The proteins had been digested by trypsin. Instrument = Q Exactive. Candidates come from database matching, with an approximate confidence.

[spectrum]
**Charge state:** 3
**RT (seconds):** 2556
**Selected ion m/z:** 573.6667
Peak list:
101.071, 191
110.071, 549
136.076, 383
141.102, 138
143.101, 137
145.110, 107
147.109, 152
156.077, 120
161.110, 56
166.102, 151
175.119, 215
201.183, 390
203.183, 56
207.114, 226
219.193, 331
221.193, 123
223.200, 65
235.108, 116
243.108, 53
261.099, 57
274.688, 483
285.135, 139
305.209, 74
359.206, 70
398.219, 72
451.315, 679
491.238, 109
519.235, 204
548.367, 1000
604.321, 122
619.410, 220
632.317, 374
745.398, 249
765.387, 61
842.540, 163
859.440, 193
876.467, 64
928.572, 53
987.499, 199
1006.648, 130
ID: AYFHLLNQIAPK[iTRAQ8plex]
Reliability: 0.99
Modifications: an iTRAQ 8-plex tag on K12
Calculated mass: 1717.9822 Da
Explained intensity: 68%
Backbone bonds with an ion: 9 of 11
Measured neutral mass: 1717.978 Da
Residues the ladder does not order: A1-Y2, F3-H4
Annotation:
y1: 451.315
y2: 548.367
y2++: 274.688
y3: 619.410
b2: 235.108
b4: 519.235
b5: 632.317
b6: 745.398
b7: 859.440
b8: 987.499
a2: 207.114
a4: 491.238
a5: 604.321
internal-NQ: 243.108
internal-FH: 285.135
internal-FHL: 398.219
imm(Q): 101.071
imm(H): 110.071
imm(Y): 136.076
whole tag: 305.209